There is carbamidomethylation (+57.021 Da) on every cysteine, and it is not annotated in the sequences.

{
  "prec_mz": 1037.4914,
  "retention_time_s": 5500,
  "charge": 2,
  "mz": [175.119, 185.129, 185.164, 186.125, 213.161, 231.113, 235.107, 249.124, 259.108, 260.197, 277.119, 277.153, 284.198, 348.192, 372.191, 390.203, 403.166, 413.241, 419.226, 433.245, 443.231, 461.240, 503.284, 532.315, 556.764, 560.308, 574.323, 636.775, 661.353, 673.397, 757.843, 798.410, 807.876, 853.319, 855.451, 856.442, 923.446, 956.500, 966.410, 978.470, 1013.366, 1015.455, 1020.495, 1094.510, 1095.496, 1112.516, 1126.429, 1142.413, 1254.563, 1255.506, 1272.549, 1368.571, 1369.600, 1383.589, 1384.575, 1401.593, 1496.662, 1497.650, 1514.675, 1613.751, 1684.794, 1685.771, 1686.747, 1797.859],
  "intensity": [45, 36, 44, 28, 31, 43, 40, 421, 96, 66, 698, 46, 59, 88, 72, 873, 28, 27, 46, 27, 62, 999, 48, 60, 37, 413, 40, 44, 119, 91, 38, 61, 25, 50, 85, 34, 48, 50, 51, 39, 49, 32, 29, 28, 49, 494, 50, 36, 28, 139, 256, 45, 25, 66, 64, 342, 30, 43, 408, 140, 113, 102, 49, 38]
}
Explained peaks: 185.129 = internal-LA; 185.164 = internal-VI-CO; 213.161 = internal-VI; 249.124 = a2+; 259.108 = b2-H2O+; 260.197 = y2+; 277.119 = b2+; 277.153 = internal-YL; 284.198 = internal-LAV; 348.192 = internal-YLA; 372.191 = b3-H2O+; 390.203 = b3+; 403.166 = internal-IEC; 413.241 = internal-AVIE; 433.245 = a4+; 443.231 = b4-H2O+; 461.240 = b4+; 503.284 = y4+; 532.315 = a5+; 556.764 = y10++; 560.308 = b5+; 574.323 = y5+; 636.775 = y11++; 661.353 = y6+; 673.397 = b6+; 757.843 = y13++; 798.410 = y7+; 1015.455 = y9+; 1094.510 = y10-H2O+; 1095.496 = y10-NH3+; 1112.516 = y10+; 1272.549 = y11+; 1383.589 = y12-H2O+; 1384.575 = y12-NH3+; 1401.593 = y12+; 1496.662 = y13-H2O+; 1497.650 = y13-NH3+; 1514.675 = y13+; 1613.751 = y14+; 1684.794 = y15+; 1797.859 = y16+
Top candidate: [Acetyl]-AYLAVIECPCGHSANEIK
Estimated confidence: 0.85
Chemical formula: C89H140N24O29S2
Mass error: +1.1 ppm
Bond coverage: 13 of 17
Stretches of unproven order: A1-Y2, C10-G11, N15-E16, I17-K18

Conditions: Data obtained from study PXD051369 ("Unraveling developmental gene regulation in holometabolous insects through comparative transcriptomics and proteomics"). Organism(s): Bombyx mori. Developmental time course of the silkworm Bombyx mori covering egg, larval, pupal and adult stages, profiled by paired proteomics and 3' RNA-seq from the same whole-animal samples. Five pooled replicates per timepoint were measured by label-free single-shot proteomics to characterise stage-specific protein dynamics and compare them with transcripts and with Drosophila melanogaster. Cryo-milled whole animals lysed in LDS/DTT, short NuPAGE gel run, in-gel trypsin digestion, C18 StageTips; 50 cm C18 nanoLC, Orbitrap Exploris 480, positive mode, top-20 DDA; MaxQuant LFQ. Sample conditions: material: whole animal; time: egg, freshly laid (white); stage: egg. Digestion was done with trypsin. Note that the data were acquired on Orbitrap Exploris 480 with HCD fragmentation.